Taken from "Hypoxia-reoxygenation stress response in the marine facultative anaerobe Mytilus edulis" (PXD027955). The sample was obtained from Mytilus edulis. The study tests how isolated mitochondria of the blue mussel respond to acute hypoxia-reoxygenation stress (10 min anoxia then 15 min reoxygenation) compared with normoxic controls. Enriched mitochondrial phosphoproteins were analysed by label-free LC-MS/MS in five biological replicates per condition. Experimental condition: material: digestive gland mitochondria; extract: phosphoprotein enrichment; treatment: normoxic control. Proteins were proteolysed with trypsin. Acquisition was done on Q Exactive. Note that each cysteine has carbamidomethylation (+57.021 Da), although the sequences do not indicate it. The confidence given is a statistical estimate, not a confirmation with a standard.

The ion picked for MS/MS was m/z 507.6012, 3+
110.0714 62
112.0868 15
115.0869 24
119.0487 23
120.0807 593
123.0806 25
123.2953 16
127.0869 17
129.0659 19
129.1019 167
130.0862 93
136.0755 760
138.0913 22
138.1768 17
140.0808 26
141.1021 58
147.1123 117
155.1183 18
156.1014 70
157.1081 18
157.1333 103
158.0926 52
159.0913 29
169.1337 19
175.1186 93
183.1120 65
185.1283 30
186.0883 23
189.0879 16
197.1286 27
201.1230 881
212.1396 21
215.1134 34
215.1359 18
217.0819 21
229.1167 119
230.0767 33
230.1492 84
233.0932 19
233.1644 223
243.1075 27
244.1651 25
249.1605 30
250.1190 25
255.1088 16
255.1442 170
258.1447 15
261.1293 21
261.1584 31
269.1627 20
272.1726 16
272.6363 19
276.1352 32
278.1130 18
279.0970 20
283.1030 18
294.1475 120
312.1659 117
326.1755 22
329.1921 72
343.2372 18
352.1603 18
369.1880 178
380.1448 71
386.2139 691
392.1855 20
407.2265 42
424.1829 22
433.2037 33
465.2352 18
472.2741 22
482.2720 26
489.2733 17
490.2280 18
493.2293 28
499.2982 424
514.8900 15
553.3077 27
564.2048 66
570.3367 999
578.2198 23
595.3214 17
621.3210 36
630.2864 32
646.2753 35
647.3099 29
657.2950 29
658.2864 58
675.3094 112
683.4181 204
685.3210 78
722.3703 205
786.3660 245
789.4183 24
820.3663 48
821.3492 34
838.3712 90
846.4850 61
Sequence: FLGDGANYIALGGPR [0.99]
Modifications: none | Elemental formula: C69H105N19O20 | Monoisotopic mass: 1519.7783 Da | Precursor mass error: +2.3 ppm | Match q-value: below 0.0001 | Precursor neutral mass: 1519.782 Da
Ions assigned:
112.0868	Imm-R-NH3
120.0807	Imm-F
129.0659	GA internal
136.0755	Imm-Y
157.1081	y1-H2O
157.1333	IA-CO internal
158.0926	y1-NH3
175.1186	y1
185.1283	IA internal
186.0883	AN internal
230.0767	GDG internal
233.1644	a2
243.1075	GAN internal
250.1190	NY-CO internal
255.1442	y2-NH3
261.1584	b2
272.1726	y2
278.1130	NY internal
312.1659	y3-NH3
329.1921	y3
369.1880	y4-NH3
386.2139	y4
433.2037	b4
482.2720	y5-NH3
490.2280	b5
499.2982	y5
553.3077	y6-NH3
570.3367	y6
647.3099	a7
657.2950	b7-H2O
658.2864	b7-NH3
675.3094	b7
683.4181	y7
820.3663	b8-H2O
821.3492	b8-NH3
838.3712	b8
846.4850	y8